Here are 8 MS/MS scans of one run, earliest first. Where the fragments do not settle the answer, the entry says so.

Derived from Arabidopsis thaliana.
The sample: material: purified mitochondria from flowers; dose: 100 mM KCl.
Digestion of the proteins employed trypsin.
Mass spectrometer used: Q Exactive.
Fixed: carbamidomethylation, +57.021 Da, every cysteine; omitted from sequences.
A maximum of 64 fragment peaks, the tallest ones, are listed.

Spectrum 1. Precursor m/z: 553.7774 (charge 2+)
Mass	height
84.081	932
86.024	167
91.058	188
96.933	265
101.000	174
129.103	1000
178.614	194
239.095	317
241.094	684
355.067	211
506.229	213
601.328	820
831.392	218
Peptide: KFDDPQTQK
Probability correct: 90%
Annotation:
ion	m/z
imm K-NH3	84.08
y1-H2O+	129.10
b4+	506.23
y5+	601.33
y7+	831.39

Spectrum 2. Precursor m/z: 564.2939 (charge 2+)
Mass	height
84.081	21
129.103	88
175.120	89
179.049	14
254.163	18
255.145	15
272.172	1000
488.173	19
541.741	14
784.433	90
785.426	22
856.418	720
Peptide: [Acetyl]-EATRNLEPR
Probability correct: 90%
Annotation:
ion	m/z
y1+	175.12
y2-H2O+	254.16
y2-NH3+	255.15
y2+	272.17
y6+	784.43
b7+	856.42

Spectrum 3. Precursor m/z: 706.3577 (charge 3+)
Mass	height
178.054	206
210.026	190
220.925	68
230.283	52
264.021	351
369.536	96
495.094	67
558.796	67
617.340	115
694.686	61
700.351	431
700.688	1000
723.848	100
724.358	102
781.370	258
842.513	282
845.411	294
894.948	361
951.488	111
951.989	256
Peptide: QSIVKDQSDREVDVTQNR
Probability correct: 90%
Annotation:
ion	m/z
y9++	558.80
y5+	617.34
p-H2O+++	700.35
p-NH3+++	700.69
y12++	723.85
y13++	781.37
y14++	845.41
y15++	894.95
y16++	951.49

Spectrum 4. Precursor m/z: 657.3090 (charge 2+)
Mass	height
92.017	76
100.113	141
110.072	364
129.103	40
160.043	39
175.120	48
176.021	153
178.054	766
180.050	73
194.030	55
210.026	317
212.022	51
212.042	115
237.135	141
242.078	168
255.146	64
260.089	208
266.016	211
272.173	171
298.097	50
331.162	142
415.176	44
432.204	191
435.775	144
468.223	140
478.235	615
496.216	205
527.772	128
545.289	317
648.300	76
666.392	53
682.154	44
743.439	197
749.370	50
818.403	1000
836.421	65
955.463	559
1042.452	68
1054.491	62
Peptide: GSDVHCILCPR
Probability correct: 99%
Annotation:
ion	m/z
imm H	110.07
y1+	175.12
internal VH	237.14
b3-H2O+	242.08
y2-NH3+	255.15
b3+	260.09
y2+	272.17
internal HC	298.10
y3-NH3+	415.18
y3+	432.20
a5+	468.22
y7++	478.24
b5+	496.22
y8++	527.77
y4+	545.29
p-H2O++	648.30
y6+	818.40
y7+	955.46
b9+	1042.45

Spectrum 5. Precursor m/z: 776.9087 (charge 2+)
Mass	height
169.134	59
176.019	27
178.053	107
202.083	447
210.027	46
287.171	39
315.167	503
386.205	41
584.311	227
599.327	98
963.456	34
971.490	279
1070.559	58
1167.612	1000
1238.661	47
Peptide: SNLAPVGSIDSLHSR
Probability correct: 90%
Annotation:
ion	m/z
b2+	202.08
a3+	287.17
b3+	315.17
b4+	386.21
y11++	584.31
y5+	599.33
y9+	971.49
y10+	1070.56
y11+	1167.61
y12+	1238.66

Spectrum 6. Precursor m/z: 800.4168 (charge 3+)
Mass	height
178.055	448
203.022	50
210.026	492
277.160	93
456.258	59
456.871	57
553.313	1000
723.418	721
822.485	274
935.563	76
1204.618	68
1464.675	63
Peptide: EMATDNKLLGEFDLVGIPPSPR
Probability correct: 60%
Alternatives: another sequence or form [40%]
Annotation:
ion	m/z
y5++	277.16
y4+	456.26
y5+	553.31
y7+	723.42
y8+	822.49
y9+	935.56
b13+	1464.68

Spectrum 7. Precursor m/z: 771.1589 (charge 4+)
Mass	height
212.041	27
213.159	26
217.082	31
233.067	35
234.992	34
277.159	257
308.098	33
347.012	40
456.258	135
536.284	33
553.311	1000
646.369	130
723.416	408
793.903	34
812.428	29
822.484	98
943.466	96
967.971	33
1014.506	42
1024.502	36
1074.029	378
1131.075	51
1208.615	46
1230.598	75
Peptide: VLQGEREMATDNKLLGEFDLVGIPPSPR
Probability correct: 90%
Annotation:
ion	m/z
b2+	213.16
internal TD	217.08
y5++	277.16
y4+	456.26
y5-NH3+	536.28
y5+	553.31
y7+	723.42
b7+	812.43
y8+	822.48
b8+	943.47
b9+	1014.51
b19++	1074.03
b22++	1208.62

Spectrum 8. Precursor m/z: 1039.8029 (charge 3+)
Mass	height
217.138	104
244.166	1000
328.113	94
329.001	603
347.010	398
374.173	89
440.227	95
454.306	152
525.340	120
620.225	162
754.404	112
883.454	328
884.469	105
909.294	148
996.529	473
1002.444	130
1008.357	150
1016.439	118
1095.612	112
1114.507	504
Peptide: MIEWDPWGVPDDYECEVIENDAPIPK
Probability correct: 90%
Annotation:
ion	m/z
a2+	217.14
y2+	244.17
internal PDD	328.11
b3+	374.17
internal PWGV	440.23
y4+	454.31
y5+	525.34
internal PDDYE	620.23
y7+	754.40
y8+	883.45
y9+	996.53
y17++	1002.44
y10+	1095.61
b9+	1114.51